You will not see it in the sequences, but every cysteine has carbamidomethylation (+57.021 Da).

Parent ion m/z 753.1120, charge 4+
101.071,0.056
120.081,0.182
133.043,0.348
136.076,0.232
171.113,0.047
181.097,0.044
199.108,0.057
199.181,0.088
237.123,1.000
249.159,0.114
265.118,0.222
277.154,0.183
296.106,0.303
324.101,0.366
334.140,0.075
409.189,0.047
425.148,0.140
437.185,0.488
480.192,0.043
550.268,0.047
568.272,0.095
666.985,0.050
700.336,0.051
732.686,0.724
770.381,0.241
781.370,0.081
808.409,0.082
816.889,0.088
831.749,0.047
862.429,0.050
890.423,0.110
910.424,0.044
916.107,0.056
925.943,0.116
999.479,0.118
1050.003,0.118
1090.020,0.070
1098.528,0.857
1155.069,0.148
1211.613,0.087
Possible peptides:
1) TYCYLLPTFAFAHKDRDVQDETYR: very strong, 99%
Modifications: only the fixed ones
Molecular formula: C136H197N35O41S
Monoisotopic mass: 3008.4127 Da
Precursor error: +2.1 ppm
Bonds covered: 13 of 23
Source protein: Pseudouridylate synthase 1 homolog (PUS1, Q9Y606)
Protein's organism: Homo sapiens
Peak identities: 101.07 is Q immonium; 120.08 is F immonium; 133.04 is C(cam) immonium; 136.08 is Y immonium; 171.11 is int. PT-CO; 181.10 is int. PT-H2O; 199.11 is int. PT; 237.12 is a2; 249.16 is int. YL-CO; 265.12 is b2; 277.15 is int. YL; 296.11 is int. YC-CO; 324.10 is int. YC; 425.15 is b3; 437.19 is int. CYL; 550.27 is int. CYLL; 568.27 is y4; 700.34 is y17+++; 732.69 is y18+++; 770.38 is y19+++; 781.37 is y12++; 816.89 is y13++; 862.43 is y21+++; 890.42 is y14++; 910.42 is y7; 925.94 is y15++; 999.48 is y16++; 1050.00 is y17++; 1090.02 is y18-NH3++; 1098.53 is y18++; 1155.07 is y19++; 1211.61 is y20++

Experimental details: The sample was sourced from Homo sapiens. Recorded for this sample: extract: whole proteome; method: triplex SILAC (light/medium/heavy), basic reversed-phase fractionation, Q Exactive; silac mix: light DMSO, medium lenalidomide 1 uM, heavy lenalidomide 10 uM; fraction: 02. Cleavage enzyme: trypsin. The data were collected using HCD fragmentation.